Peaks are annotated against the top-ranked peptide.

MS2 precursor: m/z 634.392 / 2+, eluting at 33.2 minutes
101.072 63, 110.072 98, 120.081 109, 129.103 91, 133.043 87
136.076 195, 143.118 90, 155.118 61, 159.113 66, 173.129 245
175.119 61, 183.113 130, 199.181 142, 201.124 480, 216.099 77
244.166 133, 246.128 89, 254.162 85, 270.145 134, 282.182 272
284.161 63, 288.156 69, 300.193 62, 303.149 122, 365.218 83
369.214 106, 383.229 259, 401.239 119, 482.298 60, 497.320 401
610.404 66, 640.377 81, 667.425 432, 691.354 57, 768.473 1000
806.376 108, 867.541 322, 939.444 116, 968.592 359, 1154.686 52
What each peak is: 244.166 is y2 +PK, 497.320 is y4 +PR, 610.404 is y5 +I, 667.425 is y6 +G, 768.473 is y7 +T, 867.541 is y8 +V, 968.592 is y9 +T, 1154.686 is y11 +SV, 201.124 is b2 +LS, 300.193 is b3 +V, 401.239 is b4 +T, 129.103 is y1-H2O, 183.113 is b2-H2O, 282.182 is b3-H2O, 383.229 is b4-H2O, 482.298 is b5-H2O, 173.129 is a2, 254.162 is int(PR), 270.145 is int(SVT-H2O), 288.156 is int(SVT), 369.214 is int(TGIP)
Ranked matches:
#1 LSVTVTGIPRPK	99%
PTMs: none
Share of listed intensity explained: 73%
Bonds covered: 9 of 11
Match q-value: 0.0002
Neutral mass: 1266.769 Da
Order not shown by the fragments: P9-R10, P11-K12

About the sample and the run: Sampled organism(s): Sus scrofa domesticus. Decellularized porcine heart extracellular matrix (HEM) hydrogel, used as a scaffold for engineered human cardiac tissues, was profiled by bottom-up proteomics. The design tests reproducibility across production batches from one donor (A#1–A#3) and across different donor hearts (A, B, C). Experimental condition: material: decellularized heart extracellular matrix hydrogel. Protease used: trypsin. Acquisition details: instrument Q Exactive HF, fragmentation HCD.